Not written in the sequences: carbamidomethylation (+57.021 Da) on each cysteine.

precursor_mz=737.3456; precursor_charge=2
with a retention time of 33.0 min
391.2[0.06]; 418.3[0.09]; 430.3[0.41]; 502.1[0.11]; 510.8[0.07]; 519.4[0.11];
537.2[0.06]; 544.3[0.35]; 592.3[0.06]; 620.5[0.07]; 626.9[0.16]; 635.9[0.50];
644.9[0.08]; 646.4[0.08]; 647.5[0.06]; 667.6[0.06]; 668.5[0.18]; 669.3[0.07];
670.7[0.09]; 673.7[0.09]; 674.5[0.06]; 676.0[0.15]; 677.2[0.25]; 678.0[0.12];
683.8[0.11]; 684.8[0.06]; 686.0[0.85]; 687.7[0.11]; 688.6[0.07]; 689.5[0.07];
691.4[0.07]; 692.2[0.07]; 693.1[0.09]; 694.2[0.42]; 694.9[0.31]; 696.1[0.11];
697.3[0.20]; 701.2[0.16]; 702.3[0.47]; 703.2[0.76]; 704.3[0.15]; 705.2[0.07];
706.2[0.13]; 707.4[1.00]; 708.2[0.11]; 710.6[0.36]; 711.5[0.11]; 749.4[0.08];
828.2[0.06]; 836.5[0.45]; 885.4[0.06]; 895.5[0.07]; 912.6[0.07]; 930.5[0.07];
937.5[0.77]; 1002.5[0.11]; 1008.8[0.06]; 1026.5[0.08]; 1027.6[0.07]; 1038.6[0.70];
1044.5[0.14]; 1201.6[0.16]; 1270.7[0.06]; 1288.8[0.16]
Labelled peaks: 707.4 is y6, 937.5 is y8, 1038.6 is y9, 702.3 is y12^2, 836.5 is y7, 430.3 is y4, 544.3 is y5, 1201.6 is y10, 1288.8 is y11, 1044.5 is b9, 519.4 is b5-H2O, 708.2 is y6 iso1, 693.1 is y12-H2O^2, 418.3 is b4-H2O, 1026.5 is b9-H2O, 644.9 is y11^2, 749.4 is b7-H2O, 930.5 is b8, 510.8 is y9-H2O^2, 689.5 is y6-H2O, 912.6 is b8-H2O, 592.3 is y10-H2O^2, 537.2 is b5, 1270.7 is y11-H2O
Top candidate: ANSYTTEYNPSVK [99%]
Modifications: none; Monoisotopic mass: 1472.6783 Da; Precursor error: -1.1 ppm; Matched intensity: 46%; Bonds covered: 9 of 12; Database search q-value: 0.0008; Protein match: Ig-like domain-containing protein (AABR07065782.1, F1LWD0); Measured neutral mass: 1472.677 Da

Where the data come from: The study covers Mus musculus and Rattus norvegicus. Experimental condition: material: brain membrane fraction; treatment: affinity purification with anti-NLGN3; method: Orbitrap Elite, CID top10. The digesting enzyme was trypsin. The peptide ions were fragmented by CID. Fragment tolerance: 0.5 m/z.